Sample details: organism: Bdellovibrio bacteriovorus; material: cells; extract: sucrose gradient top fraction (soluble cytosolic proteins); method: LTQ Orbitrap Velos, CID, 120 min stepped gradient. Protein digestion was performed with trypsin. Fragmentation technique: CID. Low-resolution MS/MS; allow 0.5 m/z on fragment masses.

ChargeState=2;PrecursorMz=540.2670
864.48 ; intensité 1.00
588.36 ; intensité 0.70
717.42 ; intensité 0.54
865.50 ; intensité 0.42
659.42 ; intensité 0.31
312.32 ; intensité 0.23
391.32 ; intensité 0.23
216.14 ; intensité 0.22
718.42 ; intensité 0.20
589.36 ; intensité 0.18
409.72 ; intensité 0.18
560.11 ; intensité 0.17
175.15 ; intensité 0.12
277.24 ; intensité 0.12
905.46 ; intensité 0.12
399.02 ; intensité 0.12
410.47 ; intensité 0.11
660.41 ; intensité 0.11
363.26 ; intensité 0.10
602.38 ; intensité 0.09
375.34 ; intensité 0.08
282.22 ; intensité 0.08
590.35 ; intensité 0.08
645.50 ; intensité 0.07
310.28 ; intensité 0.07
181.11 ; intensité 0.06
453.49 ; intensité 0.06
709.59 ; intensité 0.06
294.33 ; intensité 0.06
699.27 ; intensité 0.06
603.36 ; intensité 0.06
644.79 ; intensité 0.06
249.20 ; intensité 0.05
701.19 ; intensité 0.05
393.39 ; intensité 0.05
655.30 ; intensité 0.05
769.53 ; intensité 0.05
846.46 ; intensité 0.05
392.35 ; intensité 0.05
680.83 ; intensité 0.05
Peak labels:
175.15 → y1
312.32 → y2
588.36 → y4
717.42 → y5
864.48 → y6
216.14 → b2
363.26 → b3
655.30 → b5
905.46 → b7
294.33 → y2-H2O
846.46 → y6-H2O
589.36 → y4 M+1
718.42 → y5 M+1
865.50 → y6 M+1
Likeliest peptide: SQFEYIHR - almost certain, 99%
Modified residues: none | Molecular formula: C49H70N14O14 | Calculated monoisotopic mass: 1078.5196 Da | Intensity explained: 62% | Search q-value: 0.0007